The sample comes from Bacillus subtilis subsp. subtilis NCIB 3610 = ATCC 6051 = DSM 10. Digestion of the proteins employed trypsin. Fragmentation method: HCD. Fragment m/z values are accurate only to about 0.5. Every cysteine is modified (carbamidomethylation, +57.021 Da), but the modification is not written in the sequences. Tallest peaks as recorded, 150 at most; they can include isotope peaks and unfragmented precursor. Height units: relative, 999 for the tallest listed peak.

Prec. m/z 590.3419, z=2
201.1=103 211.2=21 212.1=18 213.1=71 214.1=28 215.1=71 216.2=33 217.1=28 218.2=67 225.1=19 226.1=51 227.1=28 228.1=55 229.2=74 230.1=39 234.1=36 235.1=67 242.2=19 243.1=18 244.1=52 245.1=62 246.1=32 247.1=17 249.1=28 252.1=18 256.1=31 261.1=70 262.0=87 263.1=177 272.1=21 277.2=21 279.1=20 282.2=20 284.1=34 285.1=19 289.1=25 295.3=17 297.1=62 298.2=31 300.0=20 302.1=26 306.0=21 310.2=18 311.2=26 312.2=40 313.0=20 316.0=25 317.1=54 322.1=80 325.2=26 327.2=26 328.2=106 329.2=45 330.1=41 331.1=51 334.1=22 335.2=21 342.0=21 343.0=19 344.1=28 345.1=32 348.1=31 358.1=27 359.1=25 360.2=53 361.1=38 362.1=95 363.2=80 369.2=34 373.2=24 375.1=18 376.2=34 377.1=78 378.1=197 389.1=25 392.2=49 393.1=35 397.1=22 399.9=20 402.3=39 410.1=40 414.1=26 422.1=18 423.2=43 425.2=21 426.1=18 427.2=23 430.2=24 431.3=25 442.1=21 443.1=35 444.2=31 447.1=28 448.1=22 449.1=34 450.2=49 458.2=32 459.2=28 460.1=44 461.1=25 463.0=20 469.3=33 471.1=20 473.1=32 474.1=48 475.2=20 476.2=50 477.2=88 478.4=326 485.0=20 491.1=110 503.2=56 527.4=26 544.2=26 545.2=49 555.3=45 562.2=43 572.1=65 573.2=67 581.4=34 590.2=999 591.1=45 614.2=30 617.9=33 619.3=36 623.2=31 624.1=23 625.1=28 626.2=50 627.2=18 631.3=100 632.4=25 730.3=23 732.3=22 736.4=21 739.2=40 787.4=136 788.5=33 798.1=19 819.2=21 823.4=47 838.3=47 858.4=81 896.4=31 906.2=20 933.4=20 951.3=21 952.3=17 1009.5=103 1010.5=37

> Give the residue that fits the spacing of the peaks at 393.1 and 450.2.
Gap of 57.1 observed, consistent with residue mass 57.0 for glycine (G).

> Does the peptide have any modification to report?
Yes, modified as follows: cyclisation to pyroglutamate on the N-terminus.

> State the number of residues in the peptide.
12 residues long.

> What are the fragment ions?
- y2, 218.2
- b2, 225.1
- b3, 322.1
- y3, 331.1
- b4-H2O, 375.1
- b4-NH3, 376.2
- b4, 393.1
- y4, 402.3
- a5, 422.1
- b5, 450.2
- y10(2+), 478.4
- y5, 503.2
- p-H2O(2+), 581.4
- y6, 631.3
- y6 isotope, 632.4
- y7, 730.3
- y8, 787.4
- y8 isotope, 788.5
- y9, 858.4

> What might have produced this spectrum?
[-17.0265]-QLPAGVQTAIAK
Probability correct: 99%